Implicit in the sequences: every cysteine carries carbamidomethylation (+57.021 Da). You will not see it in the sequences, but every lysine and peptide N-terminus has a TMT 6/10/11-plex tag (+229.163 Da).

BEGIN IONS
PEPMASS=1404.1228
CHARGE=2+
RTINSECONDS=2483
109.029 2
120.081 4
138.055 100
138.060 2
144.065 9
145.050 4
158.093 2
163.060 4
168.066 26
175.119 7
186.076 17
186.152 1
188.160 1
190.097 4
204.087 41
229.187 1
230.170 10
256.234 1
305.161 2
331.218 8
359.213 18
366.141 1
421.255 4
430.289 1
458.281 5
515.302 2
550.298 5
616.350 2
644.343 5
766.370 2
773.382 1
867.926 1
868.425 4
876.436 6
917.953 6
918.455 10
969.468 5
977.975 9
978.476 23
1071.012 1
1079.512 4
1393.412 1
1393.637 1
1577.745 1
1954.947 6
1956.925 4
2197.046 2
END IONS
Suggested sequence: EVGEEN[Glycan:HexNAc2Hex4]VSEEVFR selected as M+1
Match confidence: 90%
PTMs: an N-glycan of composition HexNAc2Hex4 on N6 | Chemical formula: C112[13C]4H185N20[15N]O58 | Calculated mass: 2805.2277 Da | Explained intensity: 86% | Backbone bonds with an ion: 9 of 12 | Organism: Mus musculus | Precursor neutral mass: 2806.231 Da (M+1 peak)
What each peak is:
138.055  ox HexNAc fragment
204.087  ox HexNAc
168.066  ox HexNAc-2H2O
978.476  Y1++ isotope
359.213  b_1+
186.076  ox HexNAc-H2O
230.170  intact tag
977.975  Y1++
144.065  ox HexNAc fragment
331.218  a_1+
175.119  y_1+
1954.947  Y1+
876.436  Y0++
550.298  y_4+
458.281  b_2+
644.343  b_4+
969.468  b_7-NH3+
120.081  immonium F
1079.512  Y2++
421.255  y_3+
515.302  b_3+
616.350  a_4+
766.370  y_6+
305.161  y_2-NH3+
158.093  y_1-NH3+
773.382  b_5+
366.141  ox HexHexNAc
1577.745  b_12+
430.289  a_2+

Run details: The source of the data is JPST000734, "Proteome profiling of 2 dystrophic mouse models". The biological material was derived from Mus musculus. Experimental condition: strain: C57BL/6 background; material: tibialis anterior muscle; health: mixed: healthy and Duchenne muscular dystrophy models; time: 16 weeks of age; multiplexed genotypes: wild type, mdx, mdx52 (3 mice each); fraction: IEF fraction 14. For digestion, trypsin was used. Acquired on Q Exactive with HCD.